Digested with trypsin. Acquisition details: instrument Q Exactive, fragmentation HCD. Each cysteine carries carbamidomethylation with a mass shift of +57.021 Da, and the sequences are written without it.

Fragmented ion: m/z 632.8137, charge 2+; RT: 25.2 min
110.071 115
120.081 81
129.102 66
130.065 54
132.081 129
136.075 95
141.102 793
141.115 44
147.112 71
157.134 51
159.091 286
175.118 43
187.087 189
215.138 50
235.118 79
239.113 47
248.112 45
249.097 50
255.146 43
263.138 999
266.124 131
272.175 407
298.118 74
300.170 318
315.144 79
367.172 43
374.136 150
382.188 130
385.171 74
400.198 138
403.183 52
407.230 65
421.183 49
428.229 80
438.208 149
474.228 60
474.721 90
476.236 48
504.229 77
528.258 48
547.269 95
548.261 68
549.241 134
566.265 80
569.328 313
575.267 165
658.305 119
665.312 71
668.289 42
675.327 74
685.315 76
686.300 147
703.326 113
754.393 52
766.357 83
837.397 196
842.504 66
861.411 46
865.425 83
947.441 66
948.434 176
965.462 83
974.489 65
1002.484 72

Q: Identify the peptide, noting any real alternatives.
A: LWQATHQHPF
Confidence in the match: 99%
Other possibilities: -

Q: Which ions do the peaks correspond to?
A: 110.071: immonium H; 120.081: immonium F; 159.091: immonium W; 235.118: int. HP; 239.113: int. TH; 263.138: y2; 266.124: int. HQ; 272.175: a2; 300.170: b2; 315.144: int. WQ; 367.172: int. THQ; 382.188: y3-H2O; 400.198: y3; 403.183: int. HQH; 428.229: b3; 438.208: int. QATH; 474.228: y8-H2O^2+; 474.721: y8-NH3^2+; 504.229: int. THQH; 528.258: y4; 665.312: y5; 766.357: y6; 837.397: y7; 865.425: b7; 947.441: y8-H2O; 948.434: y8-NH3; 965.462: y8; 974.489: a8; 1002.484: b8

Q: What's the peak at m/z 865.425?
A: At m/z 865.425 the ion is b7, which denotes the first 7 residues (LWQATHQ), charge 1+.